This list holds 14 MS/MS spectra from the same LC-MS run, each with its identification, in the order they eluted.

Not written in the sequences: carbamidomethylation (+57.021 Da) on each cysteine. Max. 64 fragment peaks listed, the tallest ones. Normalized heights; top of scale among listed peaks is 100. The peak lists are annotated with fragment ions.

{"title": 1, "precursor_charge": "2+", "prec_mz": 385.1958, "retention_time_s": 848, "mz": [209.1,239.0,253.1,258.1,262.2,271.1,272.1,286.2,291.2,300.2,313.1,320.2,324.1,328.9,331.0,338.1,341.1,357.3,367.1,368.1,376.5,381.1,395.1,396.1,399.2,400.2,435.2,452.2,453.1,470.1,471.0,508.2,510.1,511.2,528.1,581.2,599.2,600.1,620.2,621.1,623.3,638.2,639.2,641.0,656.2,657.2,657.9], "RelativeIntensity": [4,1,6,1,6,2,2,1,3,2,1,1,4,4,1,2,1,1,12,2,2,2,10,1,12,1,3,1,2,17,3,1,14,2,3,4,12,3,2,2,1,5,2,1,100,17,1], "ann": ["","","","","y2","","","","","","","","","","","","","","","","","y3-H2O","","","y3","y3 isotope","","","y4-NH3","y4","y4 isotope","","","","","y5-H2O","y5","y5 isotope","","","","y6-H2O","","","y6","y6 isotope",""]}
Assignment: IGEAHDK
How sure: very high, 99%
Next best: none
Chemical formula: C32H52N10O12
Precursor error: +0.6 ppm
Order taken from the database: D6-K7

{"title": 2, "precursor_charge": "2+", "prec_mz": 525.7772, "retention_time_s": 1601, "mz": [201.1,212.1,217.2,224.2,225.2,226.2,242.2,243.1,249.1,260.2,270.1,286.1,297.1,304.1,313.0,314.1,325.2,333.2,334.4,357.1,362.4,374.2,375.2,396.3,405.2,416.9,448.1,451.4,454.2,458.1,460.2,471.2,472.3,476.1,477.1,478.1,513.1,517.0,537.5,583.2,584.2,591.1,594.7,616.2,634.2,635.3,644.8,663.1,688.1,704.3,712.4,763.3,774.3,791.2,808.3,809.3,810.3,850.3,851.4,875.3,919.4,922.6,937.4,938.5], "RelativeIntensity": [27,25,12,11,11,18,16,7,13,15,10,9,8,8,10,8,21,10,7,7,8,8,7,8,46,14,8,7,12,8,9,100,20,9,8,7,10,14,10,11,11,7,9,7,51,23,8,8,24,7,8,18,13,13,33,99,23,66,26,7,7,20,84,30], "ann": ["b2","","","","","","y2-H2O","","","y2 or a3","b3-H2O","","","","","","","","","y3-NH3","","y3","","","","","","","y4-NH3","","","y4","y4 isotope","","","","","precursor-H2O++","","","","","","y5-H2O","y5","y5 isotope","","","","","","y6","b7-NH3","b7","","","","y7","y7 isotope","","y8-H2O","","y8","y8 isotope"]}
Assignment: ISSEYPNIK
How sure: very high, 99%
Next best: none
Chemical formula: C47H75N11O16
Precursor error: +0.5 ppm
Order taken from the database: I8-K9

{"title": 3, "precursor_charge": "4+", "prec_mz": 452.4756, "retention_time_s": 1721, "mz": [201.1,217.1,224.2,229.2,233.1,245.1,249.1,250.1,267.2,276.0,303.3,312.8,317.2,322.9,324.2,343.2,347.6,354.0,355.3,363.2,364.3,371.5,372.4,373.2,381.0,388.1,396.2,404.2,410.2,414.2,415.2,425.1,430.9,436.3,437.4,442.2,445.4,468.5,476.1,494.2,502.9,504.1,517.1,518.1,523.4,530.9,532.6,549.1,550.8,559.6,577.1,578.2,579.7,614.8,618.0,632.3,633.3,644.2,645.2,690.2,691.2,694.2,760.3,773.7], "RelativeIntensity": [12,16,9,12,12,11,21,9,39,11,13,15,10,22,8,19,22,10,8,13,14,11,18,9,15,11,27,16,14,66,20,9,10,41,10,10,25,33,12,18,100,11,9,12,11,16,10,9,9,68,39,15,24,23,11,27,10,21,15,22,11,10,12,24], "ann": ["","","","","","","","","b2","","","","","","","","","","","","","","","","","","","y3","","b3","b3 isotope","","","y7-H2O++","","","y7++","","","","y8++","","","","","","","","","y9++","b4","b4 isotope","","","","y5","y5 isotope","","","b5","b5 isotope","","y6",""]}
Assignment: EHFYIIDEQNNTRK
How sure: very high, 99%
Next best: none
Chemical formula: C79H119N23O26
Precursor error: +2.0 ppm
Order taken from the database: E1-H2, T12-K14

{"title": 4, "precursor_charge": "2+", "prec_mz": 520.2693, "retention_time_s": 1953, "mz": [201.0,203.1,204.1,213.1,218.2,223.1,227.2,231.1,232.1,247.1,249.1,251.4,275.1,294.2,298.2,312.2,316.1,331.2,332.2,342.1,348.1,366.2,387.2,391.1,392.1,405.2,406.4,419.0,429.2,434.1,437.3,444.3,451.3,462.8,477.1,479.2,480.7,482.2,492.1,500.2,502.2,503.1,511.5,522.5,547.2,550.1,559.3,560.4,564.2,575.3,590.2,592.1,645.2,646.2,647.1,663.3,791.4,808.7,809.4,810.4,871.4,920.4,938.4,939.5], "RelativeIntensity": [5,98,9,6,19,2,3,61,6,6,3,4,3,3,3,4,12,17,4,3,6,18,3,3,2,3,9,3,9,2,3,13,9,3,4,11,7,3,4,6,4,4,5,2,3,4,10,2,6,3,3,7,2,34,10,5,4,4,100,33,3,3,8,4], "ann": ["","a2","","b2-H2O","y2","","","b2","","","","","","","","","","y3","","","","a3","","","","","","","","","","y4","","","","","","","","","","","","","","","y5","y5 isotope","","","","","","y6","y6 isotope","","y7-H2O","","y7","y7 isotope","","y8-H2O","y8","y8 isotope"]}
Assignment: TEYSDLLAK
How sure: very high, 99%
Next best: none
Chemical formula: C46H74N10O17
Precursor error: +0.7 ppm
Order taken from the database: A8-K9

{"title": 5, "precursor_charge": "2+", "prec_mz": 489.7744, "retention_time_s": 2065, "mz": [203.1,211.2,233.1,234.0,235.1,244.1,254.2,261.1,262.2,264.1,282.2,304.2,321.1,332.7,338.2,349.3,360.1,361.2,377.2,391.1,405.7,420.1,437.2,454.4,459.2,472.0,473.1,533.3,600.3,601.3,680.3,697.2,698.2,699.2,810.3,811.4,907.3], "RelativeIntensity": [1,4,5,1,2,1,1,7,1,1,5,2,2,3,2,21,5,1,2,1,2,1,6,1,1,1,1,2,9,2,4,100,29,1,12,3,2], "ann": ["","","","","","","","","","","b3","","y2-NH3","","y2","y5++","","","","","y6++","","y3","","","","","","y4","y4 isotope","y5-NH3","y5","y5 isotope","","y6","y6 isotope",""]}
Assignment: APIPYVYR
How sure: very high, 99%
Next best: none
Chemical formula: C48H71N11O11
Precursor error: +0.8 ppm
Order taken from the database: A1-P2, Y7-R8

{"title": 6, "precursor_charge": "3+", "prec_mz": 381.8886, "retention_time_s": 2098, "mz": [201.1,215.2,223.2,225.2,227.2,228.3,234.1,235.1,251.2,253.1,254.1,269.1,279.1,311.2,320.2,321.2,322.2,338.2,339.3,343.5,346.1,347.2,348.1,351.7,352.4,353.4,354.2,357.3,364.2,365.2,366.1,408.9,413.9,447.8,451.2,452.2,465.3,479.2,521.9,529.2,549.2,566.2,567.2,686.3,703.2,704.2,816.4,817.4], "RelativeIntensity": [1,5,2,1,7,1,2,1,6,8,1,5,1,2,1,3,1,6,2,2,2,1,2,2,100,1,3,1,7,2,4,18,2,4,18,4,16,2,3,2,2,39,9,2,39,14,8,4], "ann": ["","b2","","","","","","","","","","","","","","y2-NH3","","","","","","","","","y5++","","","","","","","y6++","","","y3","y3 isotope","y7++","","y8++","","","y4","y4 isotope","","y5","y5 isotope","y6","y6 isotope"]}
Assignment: TILIHDIYR
How sure: very high, 99%
Next best: none
Chemical formula: C53H86N14O14
Precursor error: -0.7 ppm
Order taken from the database: I7-R9

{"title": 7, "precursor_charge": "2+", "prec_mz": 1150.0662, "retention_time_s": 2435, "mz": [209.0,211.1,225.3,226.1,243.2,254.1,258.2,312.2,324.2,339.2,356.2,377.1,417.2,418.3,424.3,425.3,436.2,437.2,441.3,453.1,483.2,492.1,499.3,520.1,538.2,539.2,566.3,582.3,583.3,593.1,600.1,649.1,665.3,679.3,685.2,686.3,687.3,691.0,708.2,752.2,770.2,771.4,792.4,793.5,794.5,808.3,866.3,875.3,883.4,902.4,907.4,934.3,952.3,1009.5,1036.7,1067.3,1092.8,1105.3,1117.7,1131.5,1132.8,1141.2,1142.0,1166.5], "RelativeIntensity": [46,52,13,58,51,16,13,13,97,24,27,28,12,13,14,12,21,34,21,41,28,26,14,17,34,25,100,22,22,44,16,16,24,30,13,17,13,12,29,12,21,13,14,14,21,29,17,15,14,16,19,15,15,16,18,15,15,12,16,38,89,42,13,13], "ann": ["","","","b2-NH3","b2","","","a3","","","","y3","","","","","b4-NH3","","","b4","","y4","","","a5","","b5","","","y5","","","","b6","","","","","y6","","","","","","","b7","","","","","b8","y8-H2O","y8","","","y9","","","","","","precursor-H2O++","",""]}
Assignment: NKPILLEVEPVDEDDTDTEK
How sure: very high, 99%
Next best: none
Chemical formula: C98H159N23O40
Precursor error: +2.8 ppm
Order taken from the database: N1-K2, P3-I4, E9-V11, E13-D14, T18-K20

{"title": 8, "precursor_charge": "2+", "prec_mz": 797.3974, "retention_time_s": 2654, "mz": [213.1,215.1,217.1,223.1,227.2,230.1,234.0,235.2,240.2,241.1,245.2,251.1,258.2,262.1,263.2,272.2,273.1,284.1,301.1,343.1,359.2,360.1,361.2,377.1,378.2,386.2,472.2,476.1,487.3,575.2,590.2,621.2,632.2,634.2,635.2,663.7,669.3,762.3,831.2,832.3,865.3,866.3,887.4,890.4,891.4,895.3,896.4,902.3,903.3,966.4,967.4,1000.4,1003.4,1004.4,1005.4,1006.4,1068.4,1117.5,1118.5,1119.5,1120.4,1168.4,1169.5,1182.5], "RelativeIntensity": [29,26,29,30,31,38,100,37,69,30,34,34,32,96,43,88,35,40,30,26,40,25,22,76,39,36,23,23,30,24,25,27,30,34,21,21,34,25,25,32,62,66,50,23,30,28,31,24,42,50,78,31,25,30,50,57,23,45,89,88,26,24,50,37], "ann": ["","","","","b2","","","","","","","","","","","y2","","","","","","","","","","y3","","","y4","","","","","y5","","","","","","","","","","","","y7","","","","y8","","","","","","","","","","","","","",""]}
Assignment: LLWNTANM[Oxidation]FTNPR
How sure: high, 90%
Next best: none
Chemical formula: C71H108N20O20S
Precursor error: +2.1 ppm
Order taken from the database: W3-T5, N7-M8, P12-R13

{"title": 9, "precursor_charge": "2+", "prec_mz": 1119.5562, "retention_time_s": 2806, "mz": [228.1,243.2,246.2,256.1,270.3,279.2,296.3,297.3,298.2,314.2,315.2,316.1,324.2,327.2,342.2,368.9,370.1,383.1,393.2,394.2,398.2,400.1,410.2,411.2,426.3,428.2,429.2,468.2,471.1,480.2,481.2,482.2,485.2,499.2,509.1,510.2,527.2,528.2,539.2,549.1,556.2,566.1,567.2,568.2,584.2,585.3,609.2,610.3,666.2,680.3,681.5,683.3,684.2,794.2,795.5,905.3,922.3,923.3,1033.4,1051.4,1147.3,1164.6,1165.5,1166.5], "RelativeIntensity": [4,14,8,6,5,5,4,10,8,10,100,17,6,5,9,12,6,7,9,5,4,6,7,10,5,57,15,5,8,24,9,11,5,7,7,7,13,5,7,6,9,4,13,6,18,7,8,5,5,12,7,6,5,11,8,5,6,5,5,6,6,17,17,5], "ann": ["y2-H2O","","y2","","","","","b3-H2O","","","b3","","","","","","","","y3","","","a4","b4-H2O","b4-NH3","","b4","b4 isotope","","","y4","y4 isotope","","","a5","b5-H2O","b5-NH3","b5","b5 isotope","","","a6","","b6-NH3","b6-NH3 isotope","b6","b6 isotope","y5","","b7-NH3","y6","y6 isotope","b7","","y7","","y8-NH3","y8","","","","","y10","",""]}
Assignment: NAELVGVYDINQQNAESFVK
How sure: very high, 99%
Next best: none
Chemical formula: C98H152N26O34
Precursor error: +0.6 ppm
Order taken from the database: N1-E3, Y8-I10, N11-Q12, V19-K20

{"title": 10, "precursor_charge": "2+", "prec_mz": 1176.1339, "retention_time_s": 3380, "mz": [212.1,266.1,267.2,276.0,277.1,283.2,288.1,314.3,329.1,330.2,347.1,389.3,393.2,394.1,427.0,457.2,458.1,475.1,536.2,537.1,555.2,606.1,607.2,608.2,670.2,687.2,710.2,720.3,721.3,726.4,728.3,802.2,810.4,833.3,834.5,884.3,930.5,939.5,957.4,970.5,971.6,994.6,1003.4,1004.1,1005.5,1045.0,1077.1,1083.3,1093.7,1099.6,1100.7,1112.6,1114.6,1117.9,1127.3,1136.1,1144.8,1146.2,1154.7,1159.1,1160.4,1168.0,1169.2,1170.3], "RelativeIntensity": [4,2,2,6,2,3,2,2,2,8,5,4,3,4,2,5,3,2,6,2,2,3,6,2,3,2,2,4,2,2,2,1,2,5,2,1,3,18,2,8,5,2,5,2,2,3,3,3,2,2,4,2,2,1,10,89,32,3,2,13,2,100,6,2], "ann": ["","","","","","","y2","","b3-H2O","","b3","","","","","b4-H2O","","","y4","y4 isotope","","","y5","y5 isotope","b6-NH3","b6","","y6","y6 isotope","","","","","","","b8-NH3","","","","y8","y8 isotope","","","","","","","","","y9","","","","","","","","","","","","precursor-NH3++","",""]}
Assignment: QAM[Oxidation]KPDTIHTLEHLLAFTIR
How sure: very high, 99%
Next best: none
Chemical formula: C105H171N29O30S
Precursor error: +2.8 ppm
Order taken from the database: Q1-M3, K4-D6, T7-L11, H13-L14, F17-T18, I19-R20

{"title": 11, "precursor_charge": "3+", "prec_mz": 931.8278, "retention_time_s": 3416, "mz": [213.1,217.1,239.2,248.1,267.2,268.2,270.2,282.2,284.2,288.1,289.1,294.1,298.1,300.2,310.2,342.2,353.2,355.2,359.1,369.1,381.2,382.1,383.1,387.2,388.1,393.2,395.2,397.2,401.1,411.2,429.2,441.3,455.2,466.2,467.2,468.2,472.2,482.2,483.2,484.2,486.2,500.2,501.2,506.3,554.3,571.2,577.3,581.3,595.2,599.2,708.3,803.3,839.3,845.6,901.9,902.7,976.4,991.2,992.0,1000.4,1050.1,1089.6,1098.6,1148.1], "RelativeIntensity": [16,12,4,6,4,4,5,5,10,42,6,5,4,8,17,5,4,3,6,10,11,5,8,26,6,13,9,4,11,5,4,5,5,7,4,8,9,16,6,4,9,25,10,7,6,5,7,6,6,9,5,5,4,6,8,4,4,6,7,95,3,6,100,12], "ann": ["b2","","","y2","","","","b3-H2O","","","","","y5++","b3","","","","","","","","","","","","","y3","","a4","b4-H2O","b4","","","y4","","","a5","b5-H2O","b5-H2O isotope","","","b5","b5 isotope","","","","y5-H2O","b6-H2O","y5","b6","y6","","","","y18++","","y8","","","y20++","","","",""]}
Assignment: LVSEAVPVPVIASGGAGNAQHMLEAFTK
How sure: very high, 99%
Next best: none
Chemical formula: C124H201N33O38S
Precursor error: +3.0 ppm
Order taken from the database: L1-V2, P7-V8, P9-V10, I11-Q20, H21-M22, T27-K28

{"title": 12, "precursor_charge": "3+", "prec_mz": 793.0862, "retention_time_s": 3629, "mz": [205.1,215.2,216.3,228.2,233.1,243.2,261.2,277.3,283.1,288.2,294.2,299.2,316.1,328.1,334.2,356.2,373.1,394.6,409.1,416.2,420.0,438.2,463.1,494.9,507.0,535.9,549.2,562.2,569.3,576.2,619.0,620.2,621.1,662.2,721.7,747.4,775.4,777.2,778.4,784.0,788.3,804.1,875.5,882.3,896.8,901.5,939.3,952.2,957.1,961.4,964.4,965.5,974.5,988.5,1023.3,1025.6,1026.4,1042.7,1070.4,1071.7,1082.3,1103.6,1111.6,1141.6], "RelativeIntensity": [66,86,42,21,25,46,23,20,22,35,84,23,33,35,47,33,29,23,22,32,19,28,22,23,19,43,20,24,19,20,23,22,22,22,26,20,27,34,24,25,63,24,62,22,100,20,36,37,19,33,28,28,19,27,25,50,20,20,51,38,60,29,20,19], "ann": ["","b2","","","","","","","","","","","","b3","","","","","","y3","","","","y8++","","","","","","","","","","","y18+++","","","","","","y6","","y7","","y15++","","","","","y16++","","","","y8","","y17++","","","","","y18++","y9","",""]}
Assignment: DVIEEPIHDLLDISGWELRK
How sure: high, 90%
Next best: none
Chemical formula: C107H169N27O34
Precursor error: +1.8 ppm
Order taken from the database: D1-V2, P6-L11, G15-E17, L18-K20

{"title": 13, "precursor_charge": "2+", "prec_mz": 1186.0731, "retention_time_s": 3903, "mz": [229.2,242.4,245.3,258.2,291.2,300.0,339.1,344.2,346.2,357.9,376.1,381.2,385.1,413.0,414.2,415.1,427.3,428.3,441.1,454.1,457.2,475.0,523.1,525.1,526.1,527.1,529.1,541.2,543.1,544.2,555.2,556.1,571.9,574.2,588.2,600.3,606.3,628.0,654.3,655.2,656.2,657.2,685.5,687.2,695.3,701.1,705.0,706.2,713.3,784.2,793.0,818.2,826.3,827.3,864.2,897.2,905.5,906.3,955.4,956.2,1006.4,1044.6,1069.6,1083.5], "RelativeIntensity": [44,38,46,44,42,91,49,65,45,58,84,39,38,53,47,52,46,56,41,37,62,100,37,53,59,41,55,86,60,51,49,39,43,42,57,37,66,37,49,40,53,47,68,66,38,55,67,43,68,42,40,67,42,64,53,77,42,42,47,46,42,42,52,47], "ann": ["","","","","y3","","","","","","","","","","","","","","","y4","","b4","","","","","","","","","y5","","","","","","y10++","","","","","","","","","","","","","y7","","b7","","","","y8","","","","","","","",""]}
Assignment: MVDEMVLITQQWLNDTYSGK
How sure: very high, 99%
Next best: none
Chemical formula: C104H163N25O34S2
Precursor error: +3.4 ppm
Order taken from the database: M1-E4, M5-L7, I8-Q10, Q11-W12, N14-D15, S18-K20

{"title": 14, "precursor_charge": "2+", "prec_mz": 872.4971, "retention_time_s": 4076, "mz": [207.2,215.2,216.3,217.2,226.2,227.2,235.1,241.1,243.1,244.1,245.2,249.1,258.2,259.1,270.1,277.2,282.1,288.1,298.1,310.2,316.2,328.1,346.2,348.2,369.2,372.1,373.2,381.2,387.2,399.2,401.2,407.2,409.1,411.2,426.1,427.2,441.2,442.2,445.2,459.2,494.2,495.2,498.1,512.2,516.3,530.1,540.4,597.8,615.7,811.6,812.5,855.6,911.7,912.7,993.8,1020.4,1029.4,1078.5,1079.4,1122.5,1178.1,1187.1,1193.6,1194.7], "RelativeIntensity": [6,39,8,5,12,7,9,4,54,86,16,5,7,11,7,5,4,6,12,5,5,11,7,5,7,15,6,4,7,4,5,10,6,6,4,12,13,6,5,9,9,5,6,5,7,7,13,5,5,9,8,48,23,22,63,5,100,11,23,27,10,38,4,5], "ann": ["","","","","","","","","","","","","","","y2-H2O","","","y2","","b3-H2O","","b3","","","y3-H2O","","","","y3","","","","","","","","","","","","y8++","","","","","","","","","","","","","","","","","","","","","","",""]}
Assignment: ILTGEPFCLINVVLR
How sure: high, 90%
Next best: none
Chemical formula: C80H134N20O21S
Precursor error: +2.5 ppm
Order taken from the database: I1-T3, G4-F7, C8-V12, L14-R15

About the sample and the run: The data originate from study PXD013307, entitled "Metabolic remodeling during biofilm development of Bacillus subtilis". This one is from Bacillus subtilis subsp. subtilis NCIB 3610 = ATCC 6051 = DSM 10. Conditions of this sample: strain: NCIB 3610; material: pellicle biofilm cells; time: 28 h. Digestion was done with trypsin. Fragmentation = HCD. Fragment masses are of low resolution, good to about 0.5 m/z.